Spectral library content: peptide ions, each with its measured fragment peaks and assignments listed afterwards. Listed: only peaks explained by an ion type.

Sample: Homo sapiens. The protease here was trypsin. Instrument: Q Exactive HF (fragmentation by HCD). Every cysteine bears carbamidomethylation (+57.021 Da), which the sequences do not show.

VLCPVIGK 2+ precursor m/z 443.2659
129.102 13 y(1)-H2O
130.086 4 y(1)-NH3
133.043 46 imm C(cam)
147.113 8 y(1)
169.133 10 int(PV-CO)
171.113 4 int(IG)
185.165 100 a(2)
186.124 5 y(2)-H2O
197.129 25 int(PV)
204.134 24 y(2)
213.160 24 b(2)
230.096 3 int(CP-CO)
257.174 3 y(5)^2
258.091 6 int(CP)
274.122 16 int(LC)
310.213 10 int(PVI)
317.218 36 y(3)
337.189 12 y(6)^2
357.159 55 int(CPV)
367.234 3 int(PVIG)
373.190 6 b(3)
416.286 8 y(4)
470.243 25 b(4)
513.340 70 y(5)
656.344 10 y(6)-NH3
673.370 55 y(6)
786.456 14 y(7)
Confidence in the match: very high, 99%

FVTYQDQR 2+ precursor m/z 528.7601
120.081 100 imm F
136.076 28 imm Y
175.119 25 y(1)
219.149 82 a(2)
247.144 21 b(2)
303.178 55 y(2)
418.204 6 y(3)
546.263 18 y(4)
709.327 19 y(5)
810.374 88 y(6)
909.441 7 y(7)
Confidence in the match: very high, 99%

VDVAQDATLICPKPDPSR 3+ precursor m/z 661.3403
133.043 11 imm C(cam)
175.119 23 y(1)
187.108 25 a(2)
215.103 48 b(2)
286.139 9 int(DVA)
314.171 33 b(3)
315.130 11 int(AQD)
359.204 100 y(3)
478.734 11 y(8)^2
571.283 18 y(5)
642.345 8 y(11)^2
642.845 9 y(11)^2+i
677.862 12 y(12)^2
735.374 27 y(13)^2
790.893 13 y(14)-NH3^2
796.432 33 y(7)
799.403 13 y(14)^2
834.921 19 y(15)^2
956.463 35 y(8)
1069.547 17 y(9)
Confidence in the match: very high, 99%

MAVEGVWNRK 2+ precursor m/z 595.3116
129.102 100 y(1)-H2O
130.086 12 y(1)-NH3
147.113 15 y(1)
159.092 20 imm W
175.090 75 a(2)
203.085 79 b(2)
302.153 12 b(3)
603.337 18 y(4)
759.425 36 y(6)
888.468 32 y(7)
987.538 15 y(8)
Confidence in the match: very high, 99%